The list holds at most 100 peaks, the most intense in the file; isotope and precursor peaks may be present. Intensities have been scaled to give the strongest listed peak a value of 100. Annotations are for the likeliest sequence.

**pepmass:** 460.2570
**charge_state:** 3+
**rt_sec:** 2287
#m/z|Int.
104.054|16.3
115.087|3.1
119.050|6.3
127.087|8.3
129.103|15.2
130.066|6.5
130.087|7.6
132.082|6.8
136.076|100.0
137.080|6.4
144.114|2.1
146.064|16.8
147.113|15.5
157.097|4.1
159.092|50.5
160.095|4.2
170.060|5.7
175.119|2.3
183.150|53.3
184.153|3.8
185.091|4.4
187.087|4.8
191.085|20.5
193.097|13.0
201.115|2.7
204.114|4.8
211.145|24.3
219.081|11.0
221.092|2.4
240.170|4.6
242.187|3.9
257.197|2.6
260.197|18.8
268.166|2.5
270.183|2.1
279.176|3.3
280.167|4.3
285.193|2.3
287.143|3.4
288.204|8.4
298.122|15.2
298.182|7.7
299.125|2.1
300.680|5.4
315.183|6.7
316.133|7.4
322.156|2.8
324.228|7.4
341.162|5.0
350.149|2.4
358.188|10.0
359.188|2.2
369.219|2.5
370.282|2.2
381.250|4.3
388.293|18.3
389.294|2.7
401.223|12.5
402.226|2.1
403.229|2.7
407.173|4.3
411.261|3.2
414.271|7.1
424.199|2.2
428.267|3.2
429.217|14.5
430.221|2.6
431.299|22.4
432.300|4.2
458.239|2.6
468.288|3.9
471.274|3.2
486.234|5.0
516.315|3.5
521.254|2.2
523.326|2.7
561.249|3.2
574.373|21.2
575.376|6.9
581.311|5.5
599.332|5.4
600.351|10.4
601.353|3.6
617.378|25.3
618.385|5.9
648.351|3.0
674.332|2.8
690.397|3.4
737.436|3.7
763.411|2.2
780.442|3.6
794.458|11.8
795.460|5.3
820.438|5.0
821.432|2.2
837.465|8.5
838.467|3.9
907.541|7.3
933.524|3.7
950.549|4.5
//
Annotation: y1 147.113; y2 260.197; y3 431.299; y4 617.378; y5 780.442; y6 837.465; y7 950.549; b2 219.081; b3 316.133; b4 429.217; y1-H2O 129.103; y1-NH3 130.087; y2-H2O 242.187; y3-NH3 414.271; y4-NH3 600.351; y4-NH3 2+ 300.680; y5-NH3 763.411; y6-NH3 820.438; y7-NH3 933.524; b3-H2O 298.122; b6-H2O 581.311; a2 191.085; a4 401.223; int SP-CO 157.097; int PI-CO 183.150; int SP 185.091; int GY-CO 193.097; int PI 211.145; int GY 221.092; int K[+43.0058]I-CO 257.197; int K[+43.0058]I 285.193; int YW-CO 322.156; int PIL 324.228; int YW 350.149; int WK[+43.0058] 358.188; int PILG 381.250; int GYW 407.173; int SPIL 411.261; int WK[+43.0058]I 471.274; int YWK[+43.0058] 521.254; imm M 104.054; imm Y 136.076; imm W 159.092; imm Y isotope 137.080; imm W isotope 160.095; int PI-CO isotope 184.153; b3-H2O isotope 299.125; int WK[+43.0058] isotope 359.188; a4 isotope 402.226; b4 isotope 430.221; y3 isotope 432.300; y4-NH3 isotope 601.353; y4 isotope 618.385; y6 isotope 838.467
Match: MSPILGYWK[+43.0058]IK
Assignment confidence: high
Runners-up: n/a
Modifications: carbamylation on K9 | Theoretical neutral mass: 1377.7479 Da | Mass error: +0.9 ppm | Matched intensity: 71% | Bonds covered: 9 of 10 | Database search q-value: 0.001 | Protein match: Glutathione S-transferase class-mu 26 kDa isozyme (P08515) | Neutral mass: 1377.749 Da | Residues the ladder does not order: M1-S2

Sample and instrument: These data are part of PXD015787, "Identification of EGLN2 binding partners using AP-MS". Sampled organism(s): Homo sapiens. GST pull-down from cell lysates; proteins reduced, alkylated and trypsin-digested overnight; peptides desalted and analysed by nanoLC-MS/MS on Easy nLC 1000 coupled to Q Exactive HF. Recorded for this sample: material: cell lysate GST pull-down; extract: GST affinity purification, tryptic peptides. The proteins were cleaved with trypsin. MS2 fragmentation method: HCD.